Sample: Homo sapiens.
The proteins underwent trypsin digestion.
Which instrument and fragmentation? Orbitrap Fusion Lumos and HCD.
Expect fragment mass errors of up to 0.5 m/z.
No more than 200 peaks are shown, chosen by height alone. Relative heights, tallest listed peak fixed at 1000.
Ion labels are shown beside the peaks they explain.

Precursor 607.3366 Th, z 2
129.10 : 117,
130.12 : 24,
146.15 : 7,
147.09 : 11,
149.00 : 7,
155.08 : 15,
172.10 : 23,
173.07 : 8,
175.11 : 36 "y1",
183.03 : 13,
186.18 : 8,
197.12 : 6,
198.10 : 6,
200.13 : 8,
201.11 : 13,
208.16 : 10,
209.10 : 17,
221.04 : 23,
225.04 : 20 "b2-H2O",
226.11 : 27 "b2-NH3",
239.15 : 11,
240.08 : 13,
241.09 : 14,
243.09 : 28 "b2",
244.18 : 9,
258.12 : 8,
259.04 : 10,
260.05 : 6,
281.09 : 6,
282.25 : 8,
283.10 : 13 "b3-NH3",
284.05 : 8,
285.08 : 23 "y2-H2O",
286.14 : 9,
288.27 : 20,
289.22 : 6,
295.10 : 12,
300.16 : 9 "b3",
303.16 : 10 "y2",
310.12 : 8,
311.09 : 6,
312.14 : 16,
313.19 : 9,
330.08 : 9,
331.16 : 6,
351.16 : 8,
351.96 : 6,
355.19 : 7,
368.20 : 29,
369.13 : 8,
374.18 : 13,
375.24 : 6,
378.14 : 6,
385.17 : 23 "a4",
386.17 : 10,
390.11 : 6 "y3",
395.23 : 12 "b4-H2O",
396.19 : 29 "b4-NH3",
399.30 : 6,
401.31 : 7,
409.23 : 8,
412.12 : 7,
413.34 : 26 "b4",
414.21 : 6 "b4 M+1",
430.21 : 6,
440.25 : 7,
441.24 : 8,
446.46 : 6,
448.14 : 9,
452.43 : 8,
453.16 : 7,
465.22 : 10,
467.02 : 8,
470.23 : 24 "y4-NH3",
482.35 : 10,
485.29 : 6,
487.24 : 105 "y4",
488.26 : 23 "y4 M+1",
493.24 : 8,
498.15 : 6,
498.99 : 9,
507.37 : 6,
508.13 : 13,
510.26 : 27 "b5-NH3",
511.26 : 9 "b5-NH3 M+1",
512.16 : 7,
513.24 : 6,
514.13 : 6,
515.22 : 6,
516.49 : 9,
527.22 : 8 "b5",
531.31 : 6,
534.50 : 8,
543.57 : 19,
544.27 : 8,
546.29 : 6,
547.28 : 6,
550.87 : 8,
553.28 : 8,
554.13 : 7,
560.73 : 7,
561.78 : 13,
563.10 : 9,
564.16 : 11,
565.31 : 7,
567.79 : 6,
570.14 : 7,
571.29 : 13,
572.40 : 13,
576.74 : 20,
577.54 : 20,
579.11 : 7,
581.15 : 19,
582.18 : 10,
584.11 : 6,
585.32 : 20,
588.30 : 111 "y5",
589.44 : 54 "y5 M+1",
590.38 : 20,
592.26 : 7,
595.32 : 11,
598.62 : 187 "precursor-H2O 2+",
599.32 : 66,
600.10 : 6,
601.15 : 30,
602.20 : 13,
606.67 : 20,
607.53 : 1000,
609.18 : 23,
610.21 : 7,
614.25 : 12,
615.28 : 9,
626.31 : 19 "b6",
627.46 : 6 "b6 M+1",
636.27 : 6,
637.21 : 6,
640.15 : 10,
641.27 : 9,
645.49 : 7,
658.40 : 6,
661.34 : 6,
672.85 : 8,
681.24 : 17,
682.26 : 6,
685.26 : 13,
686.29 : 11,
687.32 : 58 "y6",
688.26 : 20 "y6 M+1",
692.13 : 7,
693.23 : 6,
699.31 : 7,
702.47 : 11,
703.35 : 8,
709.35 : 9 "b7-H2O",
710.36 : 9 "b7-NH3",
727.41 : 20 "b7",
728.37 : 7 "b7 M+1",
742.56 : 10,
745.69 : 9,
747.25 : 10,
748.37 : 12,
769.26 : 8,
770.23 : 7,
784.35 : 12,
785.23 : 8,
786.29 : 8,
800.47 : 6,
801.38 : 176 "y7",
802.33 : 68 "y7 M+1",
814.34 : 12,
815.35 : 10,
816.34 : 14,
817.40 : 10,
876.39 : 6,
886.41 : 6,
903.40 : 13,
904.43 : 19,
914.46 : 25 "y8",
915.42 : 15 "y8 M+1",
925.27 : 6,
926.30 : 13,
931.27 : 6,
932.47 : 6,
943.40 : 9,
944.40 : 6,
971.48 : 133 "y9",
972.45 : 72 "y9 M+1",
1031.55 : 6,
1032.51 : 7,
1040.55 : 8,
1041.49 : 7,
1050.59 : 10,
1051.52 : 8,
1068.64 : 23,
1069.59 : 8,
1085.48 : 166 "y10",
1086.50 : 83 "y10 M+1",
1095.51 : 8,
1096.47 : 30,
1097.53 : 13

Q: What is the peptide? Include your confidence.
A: KNGINVTPSQR - 0.99

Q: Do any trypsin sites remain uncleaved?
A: 1 left uncut: after K1.

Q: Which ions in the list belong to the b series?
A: b2, b3, b4, b5, b6 and b7.

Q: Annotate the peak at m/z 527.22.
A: m/z 527.22: b5, the first 5 residues (KNGIN), charge 1+.

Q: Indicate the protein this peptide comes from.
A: Titin (TTN, Q8WZ42), residues 8830 to 8840.